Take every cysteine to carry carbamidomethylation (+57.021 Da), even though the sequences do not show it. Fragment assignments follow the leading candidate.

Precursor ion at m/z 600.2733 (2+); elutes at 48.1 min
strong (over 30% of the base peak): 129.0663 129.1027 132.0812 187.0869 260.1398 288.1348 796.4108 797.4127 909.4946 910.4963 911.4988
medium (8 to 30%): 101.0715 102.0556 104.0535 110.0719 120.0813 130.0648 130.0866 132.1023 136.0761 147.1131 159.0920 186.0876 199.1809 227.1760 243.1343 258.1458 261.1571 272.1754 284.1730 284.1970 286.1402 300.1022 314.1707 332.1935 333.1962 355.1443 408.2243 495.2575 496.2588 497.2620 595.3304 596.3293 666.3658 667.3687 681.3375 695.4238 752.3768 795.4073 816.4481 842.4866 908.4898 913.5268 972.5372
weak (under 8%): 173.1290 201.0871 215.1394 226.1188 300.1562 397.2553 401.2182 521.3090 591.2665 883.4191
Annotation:
a1: 101.0715
immonium M: 104.0535
immonium F: 120.0813
y1-H2O: 129.1027
y1-NH3: 130.0866
y1: 147.1131
b2: 186.0876
y2: 261.1571
b3-NH3: 300.1022
y3: 408.2243
y4: 521.3090
parent-H2O(2+): 591.2665
y5: 681.3375
y6: 752.3768
y7: 883.4191
Assignment: QGMMACLFNK
Match confidence: 0.90
Precursor mass error: +1.9 ppm
Matched intensity: 16%
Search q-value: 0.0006
Order not shown by the fragments: Q1-G2
Probably mixed in: DGLAFNAIIHK, 2+, precursor 599.84. Ions: y2 284.1730, b3 286.1402, y3 397.2553, y6 695.4238, y7 842.4866, y8 913.5268

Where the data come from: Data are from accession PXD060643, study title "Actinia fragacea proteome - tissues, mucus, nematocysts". The sample comes from Actinia fragacea. The sample: extract: SDT buffer protein extract, trypsin digest. Digested with trypsin. The spectra come from Q Exactive HF, and fragmentation was by HCD.